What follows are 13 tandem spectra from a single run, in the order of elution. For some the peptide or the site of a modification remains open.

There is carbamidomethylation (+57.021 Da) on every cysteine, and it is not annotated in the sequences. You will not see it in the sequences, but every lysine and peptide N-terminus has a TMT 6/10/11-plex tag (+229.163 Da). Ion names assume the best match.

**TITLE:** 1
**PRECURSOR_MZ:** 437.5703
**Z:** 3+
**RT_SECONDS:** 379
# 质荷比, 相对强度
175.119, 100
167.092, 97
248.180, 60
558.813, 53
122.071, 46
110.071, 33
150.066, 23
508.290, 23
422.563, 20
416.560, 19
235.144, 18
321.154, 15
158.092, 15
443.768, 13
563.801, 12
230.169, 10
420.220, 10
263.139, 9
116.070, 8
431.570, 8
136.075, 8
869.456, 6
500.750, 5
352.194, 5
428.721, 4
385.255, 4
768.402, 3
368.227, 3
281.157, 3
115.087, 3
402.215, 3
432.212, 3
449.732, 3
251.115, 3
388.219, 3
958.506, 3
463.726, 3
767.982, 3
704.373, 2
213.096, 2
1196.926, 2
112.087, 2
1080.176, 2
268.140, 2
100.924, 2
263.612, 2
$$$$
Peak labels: no assignments
Top hit: unknown

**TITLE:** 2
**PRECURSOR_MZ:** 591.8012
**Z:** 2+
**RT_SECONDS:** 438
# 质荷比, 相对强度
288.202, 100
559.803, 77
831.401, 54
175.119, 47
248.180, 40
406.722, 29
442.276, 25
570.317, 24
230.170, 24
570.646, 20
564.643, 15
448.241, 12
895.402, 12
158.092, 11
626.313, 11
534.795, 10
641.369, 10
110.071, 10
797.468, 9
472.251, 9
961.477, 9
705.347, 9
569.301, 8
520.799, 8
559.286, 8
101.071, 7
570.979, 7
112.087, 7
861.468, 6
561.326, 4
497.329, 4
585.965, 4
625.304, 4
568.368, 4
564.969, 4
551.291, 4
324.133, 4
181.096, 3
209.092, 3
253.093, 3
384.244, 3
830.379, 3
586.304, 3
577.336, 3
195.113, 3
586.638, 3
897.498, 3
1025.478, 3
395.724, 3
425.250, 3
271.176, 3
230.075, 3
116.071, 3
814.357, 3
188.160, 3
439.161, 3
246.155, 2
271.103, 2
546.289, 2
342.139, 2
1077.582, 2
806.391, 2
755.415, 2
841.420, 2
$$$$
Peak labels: {"R-NH3 immonium": 112.087, "y1-NH3": 158.092, "y1": 175.119, "tag ion": 230.170, "y2-NH3": 271.176, "y2": 288.202, "precursor-CH4SO++": 559.803, "y6": 705.347, "y7": 806.391, "b6-CH4SO": 831.401, "b6": 895.402}
Top hit: M[Oxidation]TSTNDIR (toss-up)

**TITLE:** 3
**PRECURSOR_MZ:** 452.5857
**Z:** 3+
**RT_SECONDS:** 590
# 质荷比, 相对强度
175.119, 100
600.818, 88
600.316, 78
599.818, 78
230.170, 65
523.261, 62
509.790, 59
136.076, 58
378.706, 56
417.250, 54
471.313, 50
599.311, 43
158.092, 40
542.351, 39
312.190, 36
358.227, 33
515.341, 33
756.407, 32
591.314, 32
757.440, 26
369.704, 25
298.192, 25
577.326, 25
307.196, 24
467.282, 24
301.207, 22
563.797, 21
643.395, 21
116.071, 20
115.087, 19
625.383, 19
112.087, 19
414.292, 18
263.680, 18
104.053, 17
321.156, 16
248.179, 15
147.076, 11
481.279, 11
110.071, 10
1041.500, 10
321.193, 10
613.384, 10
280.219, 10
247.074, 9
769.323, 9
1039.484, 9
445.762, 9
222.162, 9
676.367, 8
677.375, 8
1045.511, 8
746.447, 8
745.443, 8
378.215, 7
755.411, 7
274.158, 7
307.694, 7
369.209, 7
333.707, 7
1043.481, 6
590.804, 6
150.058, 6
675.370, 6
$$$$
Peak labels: {"M immonium": 104.053, "R-NH3 immonium": 112.087, "Y immonium": 136.076, "y1-NH3": 158.092, "y1": 175.119, "tag ion": 230.170, "y2-NH3": 321.156, "b3++": 417.250, "b4++": 445.762, "b5++": 481.279, "b6++": 509.790, "y5": 523.261, "y7": 769.323}
Top hit: KMDGAGYR (likely)

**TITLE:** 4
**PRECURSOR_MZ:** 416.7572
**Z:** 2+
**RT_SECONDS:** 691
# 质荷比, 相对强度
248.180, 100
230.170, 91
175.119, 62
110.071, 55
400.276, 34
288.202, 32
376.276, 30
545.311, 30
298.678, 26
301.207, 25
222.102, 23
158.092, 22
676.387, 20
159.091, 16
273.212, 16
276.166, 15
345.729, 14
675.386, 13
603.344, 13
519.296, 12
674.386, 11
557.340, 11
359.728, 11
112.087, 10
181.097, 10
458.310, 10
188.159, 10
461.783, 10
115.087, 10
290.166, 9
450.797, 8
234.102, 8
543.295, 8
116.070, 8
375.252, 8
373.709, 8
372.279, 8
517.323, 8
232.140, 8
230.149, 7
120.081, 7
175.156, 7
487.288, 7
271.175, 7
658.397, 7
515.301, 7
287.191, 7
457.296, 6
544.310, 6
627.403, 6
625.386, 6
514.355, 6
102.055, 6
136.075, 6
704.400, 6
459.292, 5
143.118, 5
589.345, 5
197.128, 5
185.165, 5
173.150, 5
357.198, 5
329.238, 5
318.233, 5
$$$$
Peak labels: no assignments
Top hit: no peptide assigned

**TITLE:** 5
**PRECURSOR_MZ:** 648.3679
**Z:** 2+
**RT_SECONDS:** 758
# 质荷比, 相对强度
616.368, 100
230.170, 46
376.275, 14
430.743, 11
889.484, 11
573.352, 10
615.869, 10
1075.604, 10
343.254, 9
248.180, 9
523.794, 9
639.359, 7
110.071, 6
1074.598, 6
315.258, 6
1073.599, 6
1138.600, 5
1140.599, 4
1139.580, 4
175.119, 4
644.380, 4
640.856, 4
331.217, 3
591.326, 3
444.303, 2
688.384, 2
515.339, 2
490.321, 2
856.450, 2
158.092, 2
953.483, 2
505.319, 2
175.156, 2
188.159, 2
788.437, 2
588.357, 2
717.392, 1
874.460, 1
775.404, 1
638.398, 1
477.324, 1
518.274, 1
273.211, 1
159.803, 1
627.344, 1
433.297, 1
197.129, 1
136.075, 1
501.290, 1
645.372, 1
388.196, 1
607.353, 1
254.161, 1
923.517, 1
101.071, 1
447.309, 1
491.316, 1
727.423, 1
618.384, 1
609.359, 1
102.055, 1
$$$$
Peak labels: {"E immonium": 102.055, "tag ion": 230.170, "a1": 315.258, "b1": 343.254, "y1": 376.275, "b2": 444.303, "y2": 505.319, "b3": 515.339, "y3-CH4SO": 588.357, "precursor-CH4SO++": 616.368, "precursor-H2O++": 639.359, "b4": 644.380, "b5-CH4SO": 727.423, "y5-CH4SO": 788.437, "y6-CH4SO": 889.484, "y6": 953.483}
Top hit: ITAEM[Oxidation]EK (very likely)
Matched intensity: 60% | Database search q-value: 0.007

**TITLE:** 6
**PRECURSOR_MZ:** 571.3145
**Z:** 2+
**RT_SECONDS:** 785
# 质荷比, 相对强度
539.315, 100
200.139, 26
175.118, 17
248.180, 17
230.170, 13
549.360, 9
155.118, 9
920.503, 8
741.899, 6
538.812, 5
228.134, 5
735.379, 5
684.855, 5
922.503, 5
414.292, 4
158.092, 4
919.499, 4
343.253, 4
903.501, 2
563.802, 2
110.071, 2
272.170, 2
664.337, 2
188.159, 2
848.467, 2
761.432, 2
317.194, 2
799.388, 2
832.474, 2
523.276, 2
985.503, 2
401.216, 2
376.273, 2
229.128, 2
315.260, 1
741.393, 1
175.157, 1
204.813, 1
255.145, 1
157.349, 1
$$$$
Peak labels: {"y1-NH3": 158.092, "y1": 175.118, "y2-NH3": 229.128, "tag ion": 230.170, "a1": 315.260, "y3": 317.194, "b1": 343.253, "y4-NH3": 401.216, "b2": 414.292, "precursor-CH4SO++": 539.315, "a3": 549.360, "y6-CH4SO": 664.337, "y7-CH4SO": 735.379, "y7": 799.388, "b6-CH4SO": 832.474}
Top hit: LAYM[Oxidation]TAAR (toss-up)

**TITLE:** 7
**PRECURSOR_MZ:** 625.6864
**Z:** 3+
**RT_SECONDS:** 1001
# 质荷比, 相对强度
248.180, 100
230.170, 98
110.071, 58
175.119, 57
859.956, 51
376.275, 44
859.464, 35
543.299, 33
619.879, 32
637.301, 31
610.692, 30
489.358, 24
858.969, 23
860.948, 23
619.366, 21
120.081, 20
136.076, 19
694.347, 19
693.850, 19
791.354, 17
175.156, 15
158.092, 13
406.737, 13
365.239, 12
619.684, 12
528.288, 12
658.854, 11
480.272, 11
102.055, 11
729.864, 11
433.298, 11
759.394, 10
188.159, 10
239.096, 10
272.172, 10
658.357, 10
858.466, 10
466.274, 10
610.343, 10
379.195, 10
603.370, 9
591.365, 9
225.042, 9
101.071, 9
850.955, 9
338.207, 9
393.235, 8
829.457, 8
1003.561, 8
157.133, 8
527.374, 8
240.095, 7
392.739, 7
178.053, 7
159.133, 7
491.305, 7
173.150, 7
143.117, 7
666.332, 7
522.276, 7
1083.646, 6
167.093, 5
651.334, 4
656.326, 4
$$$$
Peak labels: no assignments
Top hit: no reliable match

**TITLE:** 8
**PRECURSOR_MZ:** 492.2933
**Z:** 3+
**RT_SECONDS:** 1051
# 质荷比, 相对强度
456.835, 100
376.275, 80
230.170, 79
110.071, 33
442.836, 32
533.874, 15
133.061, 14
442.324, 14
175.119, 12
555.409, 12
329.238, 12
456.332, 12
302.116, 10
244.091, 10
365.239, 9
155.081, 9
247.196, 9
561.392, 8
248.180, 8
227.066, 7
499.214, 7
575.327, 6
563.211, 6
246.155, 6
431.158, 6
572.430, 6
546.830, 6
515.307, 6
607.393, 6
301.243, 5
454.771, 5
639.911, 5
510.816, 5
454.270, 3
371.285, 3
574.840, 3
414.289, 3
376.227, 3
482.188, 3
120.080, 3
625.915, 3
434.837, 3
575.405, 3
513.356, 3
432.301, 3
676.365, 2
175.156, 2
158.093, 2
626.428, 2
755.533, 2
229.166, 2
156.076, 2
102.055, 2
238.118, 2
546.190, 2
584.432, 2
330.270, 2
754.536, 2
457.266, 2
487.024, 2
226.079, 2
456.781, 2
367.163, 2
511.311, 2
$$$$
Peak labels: {"E immonium": 102.055, "y1": 133.061, "tag ion": 230.170, "y2-H2O": 244.091, "a1": 301.243, "internal PGM[Oxidation]": 302.116, "b1": 329.238, "internal PGM[Oxidation]E": 431.158, "b2": 442.324, "b4++": 456.835, "y5-CH4SO": 499.214, "b6++": 533.874, "y5-NH3": 546.190, "b3": 555.409, "y5": 563.211, "internal ILK": 584.432, "b7++": 607.393}
Top hit: VILKPGM[Oxidation]EN (very likely)
Matched intensity: 48% | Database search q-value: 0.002 | Protein match: Glutathione-dependent formaldehyde dehydrogenase (D0Y83_04910, A0A5P6NF40)

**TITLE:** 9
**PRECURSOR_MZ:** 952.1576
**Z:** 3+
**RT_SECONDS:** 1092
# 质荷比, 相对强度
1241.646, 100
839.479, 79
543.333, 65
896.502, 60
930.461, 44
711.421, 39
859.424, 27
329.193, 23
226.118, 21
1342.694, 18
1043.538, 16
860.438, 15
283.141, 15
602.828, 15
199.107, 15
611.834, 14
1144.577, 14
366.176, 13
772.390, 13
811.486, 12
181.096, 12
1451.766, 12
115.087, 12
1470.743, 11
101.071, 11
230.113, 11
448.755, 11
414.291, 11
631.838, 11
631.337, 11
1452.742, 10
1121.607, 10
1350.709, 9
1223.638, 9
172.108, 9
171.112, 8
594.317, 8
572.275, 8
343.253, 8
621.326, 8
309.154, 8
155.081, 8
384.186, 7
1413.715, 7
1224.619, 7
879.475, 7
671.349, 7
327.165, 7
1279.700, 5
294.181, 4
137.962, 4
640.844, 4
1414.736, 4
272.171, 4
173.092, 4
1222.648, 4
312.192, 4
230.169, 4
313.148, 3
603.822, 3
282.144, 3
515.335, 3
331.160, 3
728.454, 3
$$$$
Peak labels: no assignments
Top hit: none found

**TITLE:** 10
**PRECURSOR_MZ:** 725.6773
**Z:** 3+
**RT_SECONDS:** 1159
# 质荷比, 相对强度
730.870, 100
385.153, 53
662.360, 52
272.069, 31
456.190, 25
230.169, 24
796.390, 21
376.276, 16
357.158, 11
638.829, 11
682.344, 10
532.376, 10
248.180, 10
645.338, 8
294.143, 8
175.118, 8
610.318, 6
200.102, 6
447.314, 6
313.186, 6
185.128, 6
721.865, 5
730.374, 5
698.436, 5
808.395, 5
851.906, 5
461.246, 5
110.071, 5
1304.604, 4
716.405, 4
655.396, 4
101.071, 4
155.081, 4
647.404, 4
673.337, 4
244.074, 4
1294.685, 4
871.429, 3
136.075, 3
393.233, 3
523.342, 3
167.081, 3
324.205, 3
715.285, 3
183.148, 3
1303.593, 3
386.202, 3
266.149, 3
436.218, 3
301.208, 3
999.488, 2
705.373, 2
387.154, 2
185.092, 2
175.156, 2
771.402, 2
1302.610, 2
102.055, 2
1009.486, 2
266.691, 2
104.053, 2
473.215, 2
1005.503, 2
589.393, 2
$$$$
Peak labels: no assignments
Top hit: not identified

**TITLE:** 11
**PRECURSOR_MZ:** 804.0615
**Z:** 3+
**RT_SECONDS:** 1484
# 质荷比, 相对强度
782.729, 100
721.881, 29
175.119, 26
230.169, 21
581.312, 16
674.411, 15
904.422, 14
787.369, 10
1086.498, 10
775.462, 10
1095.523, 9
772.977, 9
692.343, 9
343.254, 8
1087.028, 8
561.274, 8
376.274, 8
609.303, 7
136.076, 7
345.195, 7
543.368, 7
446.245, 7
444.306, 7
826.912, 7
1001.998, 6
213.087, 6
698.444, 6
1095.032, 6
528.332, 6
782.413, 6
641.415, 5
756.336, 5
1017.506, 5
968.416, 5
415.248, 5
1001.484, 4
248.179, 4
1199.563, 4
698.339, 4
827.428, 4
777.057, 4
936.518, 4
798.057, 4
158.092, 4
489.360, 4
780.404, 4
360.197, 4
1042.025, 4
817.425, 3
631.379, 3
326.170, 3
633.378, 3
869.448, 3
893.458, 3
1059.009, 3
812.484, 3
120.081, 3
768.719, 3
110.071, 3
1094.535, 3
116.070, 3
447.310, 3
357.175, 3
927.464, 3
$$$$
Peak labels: {"Y immonium": 136.076, "y1-NH3": 158.092, "y1": 175.119, "tag ion": 230.169, "internal PDL": 326.170, "b1": 345.195, "b2": 446.245, "y4": 561.274, "a3": 581.312, "b3": 609.303, "b4-CH4SO": 692.343, "y11++": 721.881, "b4": 756.336, "precursor-CH4SO+++": 782.729, "y6": 787.369, "precursor-H2O+++": 798.057, "b6-CH4SO": 904.422, "b6": 968.416, "b7-CH4SO": 1017.506, "y9-NH3": 1199.563}
Top hit: DTYM[Oxidation]PDLLICRPEWAER (very likely)
Matched intensity: 56% | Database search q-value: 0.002

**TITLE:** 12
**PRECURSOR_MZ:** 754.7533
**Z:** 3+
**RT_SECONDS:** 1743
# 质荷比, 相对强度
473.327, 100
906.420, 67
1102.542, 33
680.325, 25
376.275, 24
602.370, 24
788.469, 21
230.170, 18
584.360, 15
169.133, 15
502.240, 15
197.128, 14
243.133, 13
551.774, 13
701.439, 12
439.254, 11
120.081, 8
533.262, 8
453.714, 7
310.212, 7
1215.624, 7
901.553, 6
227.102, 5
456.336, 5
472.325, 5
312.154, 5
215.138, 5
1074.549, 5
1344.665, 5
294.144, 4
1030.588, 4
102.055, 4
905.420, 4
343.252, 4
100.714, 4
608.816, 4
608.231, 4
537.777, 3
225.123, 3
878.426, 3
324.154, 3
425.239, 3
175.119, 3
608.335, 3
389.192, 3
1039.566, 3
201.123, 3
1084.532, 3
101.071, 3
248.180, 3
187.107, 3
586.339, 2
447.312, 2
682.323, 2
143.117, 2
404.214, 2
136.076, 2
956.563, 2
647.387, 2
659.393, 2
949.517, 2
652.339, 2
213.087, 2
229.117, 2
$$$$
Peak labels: no assignments
Top hit: no reliable match

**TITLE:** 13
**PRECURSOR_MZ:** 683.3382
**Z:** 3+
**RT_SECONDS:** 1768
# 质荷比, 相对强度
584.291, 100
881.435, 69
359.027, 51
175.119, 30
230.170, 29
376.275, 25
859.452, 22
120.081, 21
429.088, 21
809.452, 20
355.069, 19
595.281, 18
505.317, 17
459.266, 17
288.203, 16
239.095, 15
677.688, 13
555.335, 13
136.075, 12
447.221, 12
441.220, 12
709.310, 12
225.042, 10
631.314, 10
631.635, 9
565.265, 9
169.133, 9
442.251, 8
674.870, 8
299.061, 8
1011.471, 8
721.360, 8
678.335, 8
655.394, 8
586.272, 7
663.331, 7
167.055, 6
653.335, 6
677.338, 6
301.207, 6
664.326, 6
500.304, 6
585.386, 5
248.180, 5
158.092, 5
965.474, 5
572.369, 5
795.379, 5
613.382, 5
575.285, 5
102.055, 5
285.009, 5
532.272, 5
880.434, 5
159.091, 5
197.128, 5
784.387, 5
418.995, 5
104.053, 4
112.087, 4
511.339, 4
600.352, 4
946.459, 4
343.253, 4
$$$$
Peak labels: no assignments
Top hit: unknown

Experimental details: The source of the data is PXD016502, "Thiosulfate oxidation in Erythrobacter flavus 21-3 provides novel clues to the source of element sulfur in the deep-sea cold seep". Taxonomy: Qipengyuania flava. The sample: strain: 21-3; genome: CP032228; material: cells; genotype: wild type; medium: 2216E marine broth in artificial seawater. Cleaved with trypsin. Fragmentation was carried out by HCD, with Q Exactive Plus as the instrument.